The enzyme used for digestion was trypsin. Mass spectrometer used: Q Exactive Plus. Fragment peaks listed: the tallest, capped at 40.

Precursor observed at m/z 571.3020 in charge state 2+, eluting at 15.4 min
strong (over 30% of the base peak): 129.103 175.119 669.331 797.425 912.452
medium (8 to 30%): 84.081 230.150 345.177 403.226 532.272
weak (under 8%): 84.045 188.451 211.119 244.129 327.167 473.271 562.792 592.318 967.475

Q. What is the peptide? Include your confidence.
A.
  TKDKHEIDR: very high

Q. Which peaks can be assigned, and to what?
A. 175.119 is y1, 403.226 is y3, 532.272 is y4, 669.331 is y5, 797.425 is y6, 912.452 is y7, 230.150 is b2, 345.177 is b3, 473.271 is b4, 967.475 is b8, 327.167 is b3-H2O, 592.318 is b5-H2O, 562.792 is p-NH3^2, 244.129 is internal KD, 84.045 is Imm-E-H2O, 84.081 is Imm-K-NH3

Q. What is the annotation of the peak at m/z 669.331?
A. The peak at m/z 669.331 is the ion y5, which here means the last 5 residues (HEIDR), charge 1+.

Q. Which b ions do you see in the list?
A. b2, b3, b4 and b8.

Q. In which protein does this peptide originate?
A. Beta-adrenergic receptor kinase 1 (Grk2, Q99MK8), residues 396 to 404; number of other genes with the same peptide: 1.